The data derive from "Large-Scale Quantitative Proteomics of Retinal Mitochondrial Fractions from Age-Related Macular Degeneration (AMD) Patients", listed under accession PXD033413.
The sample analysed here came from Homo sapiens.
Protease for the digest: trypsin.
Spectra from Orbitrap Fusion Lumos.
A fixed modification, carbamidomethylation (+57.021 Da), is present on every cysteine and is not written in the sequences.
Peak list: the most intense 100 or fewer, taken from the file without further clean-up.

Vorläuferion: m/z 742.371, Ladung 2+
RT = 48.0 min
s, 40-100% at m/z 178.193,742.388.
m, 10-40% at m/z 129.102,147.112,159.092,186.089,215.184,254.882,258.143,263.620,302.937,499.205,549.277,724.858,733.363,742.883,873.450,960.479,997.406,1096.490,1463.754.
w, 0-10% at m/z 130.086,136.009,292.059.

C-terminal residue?
Lysine, symbol K.

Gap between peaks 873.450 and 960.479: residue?
The gap equals 87.029 and corresponds to serine (S), which has a residue mass of 87.032.

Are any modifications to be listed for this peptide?
No, there is none to report.

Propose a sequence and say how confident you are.
VTWHSPCEVLQK
Confidence: 0.99

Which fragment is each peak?
y1-H2O = 129.102, y1-NH3 = 130.086, y1 = 147.112, immonium W = 159.092, y2-NH3 = 258.143, b8++ = 499.205, y9++ = 549.277, precursor-H2O++ = 733.363, y7 = 873.450, y8 = 960.479, b8 = 997.406, b9 = 1096.490

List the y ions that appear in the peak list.
y1, y7, y8 and y9.

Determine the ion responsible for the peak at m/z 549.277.
The ion at m/z 549.277 is y9++, corresponding to the last 9 residues (HSPCEVLQK), charge 2+.

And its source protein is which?
Malonyl-CoA decarboxylase, mitochondrial (MLYCD, O95822), residues 200 to 211.